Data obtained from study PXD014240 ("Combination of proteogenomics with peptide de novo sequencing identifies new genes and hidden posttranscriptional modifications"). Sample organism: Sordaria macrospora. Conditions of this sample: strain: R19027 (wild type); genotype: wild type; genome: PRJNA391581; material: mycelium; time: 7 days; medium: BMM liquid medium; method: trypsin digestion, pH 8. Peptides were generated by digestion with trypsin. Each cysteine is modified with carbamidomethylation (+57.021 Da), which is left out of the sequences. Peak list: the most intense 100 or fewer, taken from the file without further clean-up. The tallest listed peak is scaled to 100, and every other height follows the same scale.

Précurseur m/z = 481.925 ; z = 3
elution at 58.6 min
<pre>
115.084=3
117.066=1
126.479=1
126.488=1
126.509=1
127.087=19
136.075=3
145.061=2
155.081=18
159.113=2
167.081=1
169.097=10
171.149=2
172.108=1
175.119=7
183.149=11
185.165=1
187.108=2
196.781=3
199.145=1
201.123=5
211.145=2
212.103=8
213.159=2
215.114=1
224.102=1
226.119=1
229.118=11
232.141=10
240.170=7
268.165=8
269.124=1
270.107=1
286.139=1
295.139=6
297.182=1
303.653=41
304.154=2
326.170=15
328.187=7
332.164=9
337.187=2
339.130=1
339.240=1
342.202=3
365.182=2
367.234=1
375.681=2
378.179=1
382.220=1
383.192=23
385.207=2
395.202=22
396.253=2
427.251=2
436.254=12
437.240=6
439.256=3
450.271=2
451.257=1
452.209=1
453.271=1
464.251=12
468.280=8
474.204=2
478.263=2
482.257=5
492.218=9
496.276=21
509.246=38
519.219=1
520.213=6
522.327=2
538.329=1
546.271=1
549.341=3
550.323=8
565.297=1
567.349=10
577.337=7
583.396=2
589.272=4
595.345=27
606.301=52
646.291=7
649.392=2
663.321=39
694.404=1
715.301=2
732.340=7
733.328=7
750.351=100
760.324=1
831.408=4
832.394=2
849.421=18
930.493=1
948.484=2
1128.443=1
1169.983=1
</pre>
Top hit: GPIDLVVSGPNYGR - 0.99
Mods: none
Formula: C64H102N18O20
Monoisotopic mass: 1442.7518 Da
Share of listed intensity explained: 86%
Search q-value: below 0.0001
Neutral mass: 1442.753 Da
Marked peaks:
175.119 → y(1)
232.141 → y(2)
395.202 → y(3)
509.246 → y(4)
606.301 → y(5)
303.653 → y(5)++
663.321 → y(6)
332.164 → y(6)++
750.351 → y(7)
375.681 → y(7)++
849.421 → y(8)
948.484 → y(9)
155.081 → b(2)
268.165 → b(3)
383.192 → b(4)
496.276 → b(5)
595.345 → b(6)
215.114 → y(2)-NH3
378.179 → y(3)-NH3
492.218 → y(4)-NH3
589.272 → y(5)-NH3
295.139 → y(5)-NH3++
646.291 → y(6)-NH3
732.340 → y(7)-H2O
733.328 → y(7)-NH3
831.408 → y(8)-H2O
832.394 → y(8)-NH3
365.182 → b(4)-H2O
478.263 → b(5)-H2O
577.337 → b(6)-H2O
127.087 → a(2)
240.170 → a(3)
468.280 → a(5)
567.349 → a(6)
117.066 → internal SG-CO
145.061 → internal SG
159.113 → internal VS-CO
169.097 → internal VS-H2O
171.149 → internal VV-CO
183.149 → internal PI-CO
185.165 → internal LV-CO
187.108 → internal VS
199.145 → internal VV
201.123 → internal ID-CO
211.145 → internal PI
212.103 → internal PN
213.159 → internal LV
229.118 → internal ID
269.124 → internal GPN
326.170 → internal PID
328.187 → internal DLV
342.202 → internal IDL
427.251 → internal DLVV
439.256 → internal PIDL
136.075 → immonium Y
304.154 → y(5)++ 13C